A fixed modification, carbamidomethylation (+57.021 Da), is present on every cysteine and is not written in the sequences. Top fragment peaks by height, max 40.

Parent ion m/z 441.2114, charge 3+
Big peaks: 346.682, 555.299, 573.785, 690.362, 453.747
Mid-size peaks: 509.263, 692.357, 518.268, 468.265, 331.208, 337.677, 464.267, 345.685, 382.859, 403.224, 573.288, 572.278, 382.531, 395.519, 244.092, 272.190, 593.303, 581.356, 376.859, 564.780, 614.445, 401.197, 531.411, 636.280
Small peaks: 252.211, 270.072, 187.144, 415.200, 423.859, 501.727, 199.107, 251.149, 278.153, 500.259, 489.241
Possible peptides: {"(+43.01)-DQETLHSHGVR": 0.99}
Elemental formula: C53H84N20O20 | Explained intensity: 55% | Bonds covered: 7 of 10 | Measured neutral mass: 1320.612 Da
Peak labels: y3 at 331.208; y4 at 468.265; y5 at 555.299; y5++ at 278.153; y6 at 692.357; y6++ at 346.682; y7++ at 403.224; y8++ at 453.747; y9++ at 518.268; y6-H2O++ at 337.677; y9-H2O++ at 509.263; y10-H2O++ at 573.288; y10-NH3++ at 573.785; b2-NH3 at 270.072; int(LH) at 251.149

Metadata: The biological source of the sample is Homo sapiens. Conditions of this sample: strain: BT-474; material: cultured breast cancer cells; extract: full proteome, hydrophilic strong anion exchange fractionation; fraction: 9. Digestion of the proteins employed trypsin. The method of fragmentation was HCD.